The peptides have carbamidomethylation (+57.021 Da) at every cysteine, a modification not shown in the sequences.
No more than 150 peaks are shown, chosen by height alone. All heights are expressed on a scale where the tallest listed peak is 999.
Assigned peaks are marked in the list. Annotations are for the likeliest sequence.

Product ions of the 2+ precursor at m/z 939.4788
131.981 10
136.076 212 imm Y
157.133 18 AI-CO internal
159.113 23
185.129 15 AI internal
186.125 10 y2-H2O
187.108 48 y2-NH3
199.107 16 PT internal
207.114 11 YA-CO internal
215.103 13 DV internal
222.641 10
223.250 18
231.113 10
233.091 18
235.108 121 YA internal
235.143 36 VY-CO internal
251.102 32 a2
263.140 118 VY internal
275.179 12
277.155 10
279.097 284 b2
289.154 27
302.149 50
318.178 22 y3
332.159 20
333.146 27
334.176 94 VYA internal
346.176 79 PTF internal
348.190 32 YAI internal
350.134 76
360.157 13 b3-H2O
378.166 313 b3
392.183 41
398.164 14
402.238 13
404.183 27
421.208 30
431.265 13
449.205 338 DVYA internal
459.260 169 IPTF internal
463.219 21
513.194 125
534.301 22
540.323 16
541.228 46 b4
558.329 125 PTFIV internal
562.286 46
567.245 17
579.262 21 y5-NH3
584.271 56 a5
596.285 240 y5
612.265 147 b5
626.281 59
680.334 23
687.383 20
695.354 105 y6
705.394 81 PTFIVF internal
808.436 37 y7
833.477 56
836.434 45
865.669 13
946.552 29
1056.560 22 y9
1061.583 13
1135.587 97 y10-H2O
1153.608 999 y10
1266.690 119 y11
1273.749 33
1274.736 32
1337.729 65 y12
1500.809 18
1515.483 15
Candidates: {"YDVYAIPTFIVFMNGK": "99%"}
Modified residues: none
Formula: C91H132N18O23S
Error: -0.2 ppm
Matched intensity: 80%
From protein: Putative thioredoxin (trxA1, A0A060HL08)
Organism: Nitrososphaera viennensis
Observed mass: 1876.943 Da

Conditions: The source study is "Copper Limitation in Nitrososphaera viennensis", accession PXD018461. Organism: Nitrososphaera viennensis EN76. Recorded for this sample: strain: EN76; material: cells; treatment: copper limitation (TETA chelator); time: 13 days; extract: TRIzol protein extract. Digestion enzyme: trypsin. These spectra were measured on Q Exactive Plus. Fragment m/z values are singly charged equivalents where a charge could be assigned, and as recorded otherwise.